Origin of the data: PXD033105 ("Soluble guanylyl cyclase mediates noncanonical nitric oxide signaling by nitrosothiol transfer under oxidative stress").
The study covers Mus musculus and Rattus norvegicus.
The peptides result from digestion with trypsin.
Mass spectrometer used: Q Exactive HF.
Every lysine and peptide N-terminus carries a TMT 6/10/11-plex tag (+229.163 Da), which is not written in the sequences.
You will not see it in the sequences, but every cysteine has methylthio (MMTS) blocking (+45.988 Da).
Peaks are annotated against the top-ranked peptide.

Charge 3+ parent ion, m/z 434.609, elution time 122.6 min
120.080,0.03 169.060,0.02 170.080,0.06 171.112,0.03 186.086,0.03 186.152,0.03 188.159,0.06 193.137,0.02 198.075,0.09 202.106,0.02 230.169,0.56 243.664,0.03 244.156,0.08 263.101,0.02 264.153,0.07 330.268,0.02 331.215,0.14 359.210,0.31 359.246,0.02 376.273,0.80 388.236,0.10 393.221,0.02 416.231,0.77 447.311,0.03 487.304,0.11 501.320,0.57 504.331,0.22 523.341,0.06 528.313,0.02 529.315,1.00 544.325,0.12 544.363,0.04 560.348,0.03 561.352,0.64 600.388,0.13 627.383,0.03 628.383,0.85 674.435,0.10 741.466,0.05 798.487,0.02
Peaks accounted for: 376.27 is y1 +K, 504.33 is y2 +Q, 561.35 is y3 +G, 674.44 is y4 +L, 359.21 is b1 +E, 416.23 is b2 +G, 529.32 is b3 +L, 628.38 is b4 +V, 741.47 is b5 +L, 798.49 is b6 +G, 359.25 is y1-NH3, 487.30 is y2-NH3, 244.16 is y2-NH3(2+), 544.33 is y3-NH3, 331.22 is a1, 388.24 is a2, 501.32 is a3, 600.39 is a4, 171.11 is int GL, 186.09 is int GQ, 230.17 is intact tag
Candidates: {"EGLVLGQK": "confident, 99%"}
Modifications: only the fixed ones | Cleavages seen: 7 of 7 | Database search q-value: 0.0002 | Neutral mass: 1300.805 Da